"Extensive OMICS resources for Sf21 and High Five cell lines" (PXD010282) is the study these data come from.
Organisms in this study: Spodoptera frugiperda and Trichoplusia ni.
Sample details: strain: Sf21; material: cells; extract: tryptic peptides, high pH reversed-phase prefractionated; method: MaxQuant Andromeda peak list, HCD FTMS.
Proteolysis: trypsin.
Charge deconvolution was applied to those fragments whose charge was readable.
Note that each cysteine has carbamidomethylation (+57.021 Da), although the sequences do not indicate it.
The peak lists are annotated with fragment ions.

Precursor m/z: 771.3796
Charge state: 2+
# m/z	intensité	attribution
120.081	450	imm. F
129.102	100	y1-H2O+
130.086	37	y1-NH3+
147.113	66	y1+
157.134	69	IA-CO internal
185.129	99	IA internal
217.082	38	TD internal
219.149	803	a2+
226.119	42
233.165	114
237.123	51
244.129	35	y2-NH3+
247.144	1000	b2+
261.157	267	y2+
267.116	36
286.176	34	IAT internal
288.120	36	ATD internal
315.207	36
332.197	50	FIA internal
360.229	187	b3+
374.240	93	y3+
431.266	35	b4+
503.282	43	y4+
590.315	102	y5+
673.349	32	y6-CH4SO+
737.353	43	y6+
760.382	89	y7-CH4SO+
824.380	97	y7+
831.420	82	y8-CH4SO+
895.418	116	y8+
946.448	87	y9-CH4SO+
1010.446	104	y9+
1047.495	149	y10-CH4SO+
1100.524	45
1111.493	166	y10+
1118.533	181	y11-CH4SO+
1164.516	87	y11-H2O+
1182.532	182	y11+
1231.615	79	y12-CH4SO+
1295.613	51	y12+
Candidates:
1. VFIATDASM[Oxidation]SEINK 99%
PTMs: oxidation on M9
Calculated monoisotopic mass: 1540.7443 Da
Error: +0.2 ppm
Share of listed intensity explained: 94%
Bond coverage: 12 of 13
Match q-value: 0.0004
Taxon: Spodoptera frugiperda